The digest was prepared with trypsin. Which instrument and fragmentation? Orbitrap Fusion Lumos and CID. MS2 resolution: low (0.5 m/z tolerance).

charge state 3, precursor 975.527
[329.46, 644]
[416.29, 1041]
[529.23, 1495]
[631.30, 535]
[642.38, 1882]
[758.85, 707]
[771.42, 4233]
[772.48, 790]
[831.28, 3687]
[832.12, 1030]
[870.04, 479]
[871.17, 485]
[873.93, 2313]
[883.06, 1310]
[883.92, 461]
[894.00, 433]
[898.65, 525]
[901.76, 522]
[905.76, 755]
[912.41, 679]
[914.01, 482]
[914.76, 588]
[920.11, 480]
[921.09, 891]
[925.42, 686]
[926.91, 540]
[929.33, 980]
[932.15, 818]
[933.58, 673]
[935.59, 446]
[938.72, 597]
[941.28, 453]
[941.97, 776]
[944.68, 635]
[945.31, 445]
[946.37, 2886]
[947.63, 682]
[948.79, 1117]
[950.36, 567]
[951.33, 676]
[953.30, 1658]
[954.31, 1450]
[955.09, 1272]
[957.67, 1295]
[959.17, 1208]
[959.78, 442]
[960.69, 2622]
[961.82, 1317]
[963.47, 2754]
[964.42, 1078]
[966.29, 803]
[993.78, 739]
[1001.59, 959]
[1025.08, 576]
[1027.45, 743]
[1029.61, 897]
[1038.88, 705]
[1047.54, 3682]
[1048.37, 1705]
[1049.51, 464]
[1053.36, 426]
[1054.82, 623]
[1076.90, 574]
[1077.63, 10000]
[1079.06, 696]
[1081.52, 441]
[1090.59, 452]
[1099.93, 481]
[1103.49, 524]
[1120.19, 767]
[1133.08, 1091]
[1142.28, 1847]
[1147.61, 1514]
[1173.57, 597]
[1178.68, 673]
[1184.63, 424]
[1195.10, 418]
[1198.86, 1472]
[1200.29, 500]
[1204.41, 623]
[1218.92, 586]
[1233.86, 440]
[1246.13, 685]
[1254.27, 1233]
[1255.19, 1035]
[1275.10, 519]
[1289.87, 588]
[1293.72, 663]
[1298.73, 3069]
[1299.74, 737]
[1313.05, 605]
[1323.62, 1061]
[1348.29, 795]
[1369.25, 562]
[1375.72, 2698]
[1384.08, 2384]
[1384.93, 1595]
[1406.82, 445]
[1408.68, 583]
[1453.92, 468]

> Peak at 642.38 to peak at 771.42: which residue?
Gap 129.04: glutamate (E), residue mass 129.04.

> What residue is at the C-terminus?
That is arginine (R).

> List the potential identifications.
[+229.1629]-VSIIEPGSFK[+229.1629]TEMTDAELTIER, 99%

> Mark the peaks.
* 416.29 = b2 or y7²⁺
* 529.23 = b3
* 631.30 = y5
* 642.38 = b4
* 758.85 = b10²⁺
* 771.42 = b5
* 772.48 = b5 M+1
* 831.28 = y7
* 832.12 = y7 M+1
* 873.93 = b12²⁺
* 925.42 = b7
* 929.33 = y8-NH3
* 946.37 = y8
* 1047.54 = y9 or b15²⁺
* 1077.63 = y17²⁺
* 1133.08 = y18-H2O²⁺
* 1142.28 = y18²⁺
* 1147.61 = b17²⁺
* 1198.86 = y19²⁺
* 1298.73 = y21²⁺
* 1375.72 = b21²⁺
* 1408.68 = y12

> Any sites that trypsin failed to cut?
Uncut after K10; total 1.

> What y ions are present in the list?
y5, y7, y8, y12, y17, y18, y19 and y21.